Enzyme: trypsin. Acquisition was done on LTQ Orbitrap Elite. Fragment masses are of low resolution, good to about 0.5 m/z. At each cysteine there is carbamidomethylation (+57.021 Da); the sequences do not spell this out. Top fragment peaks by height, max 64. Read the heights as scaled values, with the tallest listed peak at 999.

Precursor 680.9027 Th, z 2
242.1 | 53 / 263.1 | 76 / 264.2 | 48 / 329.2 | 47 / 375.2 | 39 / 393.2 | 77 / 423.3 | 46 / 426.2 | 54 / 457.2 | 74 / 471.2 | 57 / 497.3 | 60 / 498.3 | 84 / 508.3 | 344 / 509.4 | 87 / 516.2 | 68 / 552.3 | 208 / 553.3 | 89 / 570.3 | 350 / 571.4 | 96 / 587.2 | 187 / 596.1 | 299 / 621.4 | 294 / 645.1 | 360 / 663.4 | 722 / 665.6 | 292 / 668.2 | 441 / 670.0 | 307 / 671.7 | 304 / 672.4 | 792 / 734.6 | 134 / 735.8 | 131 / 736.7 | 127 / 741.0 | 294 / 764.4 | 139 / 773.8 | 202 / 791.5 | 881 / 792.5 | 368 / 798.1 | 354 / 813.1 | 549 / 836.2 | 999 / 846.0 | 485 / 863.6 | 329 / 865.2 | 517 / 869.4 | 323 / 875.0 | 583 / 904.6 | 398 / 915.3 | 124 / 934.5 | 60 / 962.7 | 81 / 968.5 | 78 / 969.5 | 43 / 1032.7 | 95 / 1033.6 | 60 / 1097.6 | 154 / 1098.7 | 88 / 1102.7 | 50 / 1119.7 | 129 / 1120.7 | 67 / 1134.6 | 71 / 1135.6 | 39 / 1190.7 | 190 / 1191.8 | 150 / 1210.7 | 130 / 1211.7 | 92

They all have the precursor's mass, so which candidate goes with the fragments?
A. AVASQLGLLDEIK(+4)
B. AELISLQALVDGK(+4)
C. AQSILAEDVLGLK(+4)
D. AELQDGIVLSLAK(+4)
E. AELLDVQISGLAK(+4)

Answer A: AVASQLGLLDEIK(+4).

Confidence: secure, 99%
Peak identities: 242.1 (b3); 264.2 (y2); 329.2 (b4); 375.2 (y3-H2O); 393.2 (y3); 457.2 (b5); 508.3 (y4); 509.4 (y4 M+1); 552.3 (b6-H2O); 570.3 (b6); 571.4 (b6 M+1); 596.1 (y11++); 621.4 (y5); 672.4 (p-H2O++); 734.6 (y6); 791.5 (y7); 792.5 (y7 M+1); 904.6 (y8); 968.5 (b10); 969.5 (b10 M+1); 1032.7 (y9); 1033.6 (y9 M+1); 1097.6 (b11); 1098.7 (b11 M+1); 1102.7 (y10-NH3); 1119.7 (y10); 1120.7 (y10 M+1); 1190.7 (y11); 1191.8 (y11 M+1); 1210.7 (b12); 1211.7 (b12 M+1)